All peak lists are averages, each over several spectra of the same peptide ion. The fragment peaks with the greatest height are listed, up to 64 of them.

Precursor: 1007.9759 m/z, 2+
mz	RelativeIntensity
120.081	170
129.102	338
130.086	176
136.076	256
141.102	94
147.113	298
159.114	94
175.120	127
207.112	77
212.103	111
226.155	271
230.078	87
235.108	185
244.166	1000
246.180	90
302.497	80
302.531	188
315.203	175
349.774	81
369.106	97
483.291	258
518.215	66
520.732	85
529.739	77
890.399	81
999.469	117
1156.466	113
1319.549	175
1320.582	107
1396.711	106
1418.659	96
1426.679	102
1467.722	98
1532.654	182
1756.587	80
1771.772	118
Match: YAFNFNHFDYVNPAAPK
Confidence: 99%
Protein match: Uncharacterized protein YejA (yejA, P33913)
Order not shown by the fragments: Y1-A2, F3-Y10, V11-N12, P13-A14
Fragment matches:
m/z 244.166: y2
m/z 129.102: y1-H2O
m/z 147.113: y1
m/z 226.155: y2-H2O
m/z 483.291: y5
m/z 136.076: immonium Y
m/z 235.108: b2
m/z 1532.654: b12
m/z 130.086: y1-NH3
m/z 315.203: y3
m/z 1319.549: b10
m/z 120.081: immonium F
m/z 1771.772: b15
m/z 999.469: parent-NH3 2+
m/z 212.103: internal-NP
m/z 207.112: a2

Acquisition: In terms of species, the sample is from Escherichia coli. Tandem mass spectra were obtained by HCD.